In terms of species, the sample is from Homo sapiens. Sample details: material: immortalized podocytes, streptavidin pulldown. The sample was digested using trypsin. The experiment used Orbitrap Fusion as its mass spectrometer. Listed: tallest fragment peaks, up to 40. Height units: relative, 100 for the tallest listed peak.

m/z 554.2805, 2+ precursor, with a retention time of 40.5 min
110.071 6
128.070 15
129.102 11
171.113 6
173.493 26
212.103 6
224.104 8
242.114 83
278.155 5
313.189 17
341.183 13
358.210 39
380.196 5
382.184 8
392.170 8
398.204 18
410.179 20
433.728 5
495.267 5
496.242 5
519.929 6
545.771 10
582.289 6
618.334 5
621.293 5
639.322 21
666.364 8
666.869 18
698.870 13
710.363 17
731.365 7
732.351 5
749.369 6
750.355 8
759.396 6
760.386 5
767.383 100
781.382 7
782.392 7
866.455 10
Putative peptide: (fo)-VNVGAGSHPNK - high, 85%
PTMs: formylation on the N-terminus
Formula: C46H74N16O16
Theoretical neutral mass: 1106.5469 Da
Mass error: -0.4 ppm
Source protein: Filamin-A (FLNA, P21333)
Protein's organism: Homo sapiens
Peak identities: 110.071 imm. H; 128.070 b1; 129.102 y1-H2O; 212.103 int. PN; 224.104 b2-H2O; 242.114 b2; 313.189 a3; 341.183 b3; 358.210 y3; 380.196 b4-H2O; 398.204 b4; 433.728 y9^2+; 495.267 y4; 545.771 precursor-NH3^2+; 639.322 y6; 710.363 y7; 732.351 b8-H2O; 749.369 y8-H2O; 750.355 b8; 767.383 y8; 866.455 y9